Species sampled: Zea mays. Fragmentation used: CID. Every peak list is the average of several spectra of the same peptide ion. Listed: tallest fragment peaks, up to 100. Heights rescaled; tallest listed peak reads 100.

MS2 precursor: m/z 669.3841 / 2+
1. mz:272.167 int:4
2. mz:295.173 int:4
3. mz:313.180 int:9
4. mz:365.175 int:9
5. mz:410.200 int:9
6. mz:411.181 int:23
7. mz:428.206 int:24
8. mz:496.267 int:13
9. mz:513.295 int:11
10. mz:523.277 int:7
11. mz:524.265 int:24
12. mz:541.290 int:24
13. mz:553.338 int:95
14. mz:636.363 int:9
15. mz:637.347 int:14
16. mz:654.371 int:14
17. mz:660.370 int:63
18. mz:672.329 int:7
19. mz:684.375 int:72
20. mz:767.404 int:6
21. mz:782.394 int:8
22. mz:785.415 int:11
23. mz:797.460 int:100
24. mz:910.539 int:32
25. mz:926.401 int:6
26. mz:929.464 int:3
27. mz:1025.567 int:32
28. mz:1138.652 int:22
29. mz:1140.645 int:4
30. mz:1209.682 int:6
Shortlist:
1. QALDILMPALPR	0.99
Mods: none
Molecular formula: C60H104N16O16S
Monoisotopic mass: 1336.7537 Da
Intensity explained: 92%
Backbone bonds with an ion: 8 of 11
Order not fixed by the main ion series: P8-L10, P11-R12
Fragment assignments:
272.17 → y2
295.17 → b3-H2O
313.18 → b3
410.20 → b4-H2O
411.18 → b4-NH3
428.21 → b4
513.30 → a5
523.28 → b5-H2O
524.27 → b5-NH3
541.29 → b5
553.34 → y5
636.36 → b6-H2O
637.35 → b6-NH3
654.37 → b6
660.37 → parent-H2O²⁺
684.38 → y6
767.40 → b7-H2O
785.42 → b7
797.46 → y7
910.54 → y8
1025.57 → y9
1138.65 → y10
1209.68 → y11